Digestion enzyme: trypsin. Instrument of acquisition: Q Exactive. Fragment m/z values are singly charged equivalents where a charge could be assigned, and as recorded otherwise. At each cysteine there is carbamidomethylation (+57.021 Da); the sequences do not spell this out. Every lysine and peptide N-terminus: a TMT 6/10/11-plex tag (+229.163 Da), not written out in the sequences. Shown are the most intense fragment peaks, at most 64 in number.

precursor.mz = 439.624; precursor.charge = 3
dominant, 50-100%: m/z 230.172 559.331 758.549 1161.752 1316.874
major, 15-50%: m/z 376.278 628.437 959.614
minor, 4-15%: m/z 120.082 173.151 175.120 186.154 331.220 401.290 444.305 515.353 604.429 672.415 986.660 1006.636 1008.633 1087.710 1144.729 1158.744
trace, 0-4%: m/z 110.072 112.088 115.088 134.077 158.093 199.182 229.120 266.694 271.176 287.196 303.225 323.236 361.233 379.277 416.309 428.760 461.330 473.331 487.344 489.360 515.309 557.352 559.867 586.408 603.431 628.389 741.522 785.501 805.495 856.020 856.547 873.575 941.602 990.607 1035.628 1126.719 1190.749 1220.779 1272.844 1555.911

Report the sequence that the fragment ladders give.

Precursor m/z = 439.624, charge = 3+, neutral mass = 1315.850 Da.

y ladder, starting at 19.018 for water plus a proton, read from the C-terminus:
y1 376.278: +357.260 = K(+229.16)
y? 758.549: +382.271 = an unread stretch
y? 873.575: +115.026 = D
y? 986.660: +113.085 = L/I
Difference between MH+ and the last y ion: 330.20 = T with the terminal +229.16

b-ion ladder, read starting at the N-terminus, from a single proton (1.007):
b1 331.220: +330.213 = T with the terminal +229.16
b2 444.305: +113.085 = L/I
b3 559.331: +115.026 = D
b4 672.415: +113.084 = L/I
b5 785.501: +113.086 = L/I
b6 941.602: +156.101 = R
Subtracting water and the last b ion from MH+: 357.24 = K(+229.16)

This spectrum was matched to TIDILRK, which has a computed mass of 1315.859 Da. The mass differences alone cannot distinguish L from I.

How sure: 0.90
Interpreted peaks: 1316.874 (precursor); 758.549 (y4); 559.331 (b3); 230.172 (tag ion); 376.278 (y1); 628.437 (y3-17); 515.353 (y2-17); 672.415 (b4); 331.220 (b1); 444.305 (b2); 986.660 (y6); 112.088 (Imm-R-17); 941.602 (b6); 741.522 (y4-17); 785.501 (b5); 873.575 (y5); 856.547 (y5-17); 266.694 (y2^2+); 416.309 (a2); 303.225 (a1); 323.236 (y3^2+)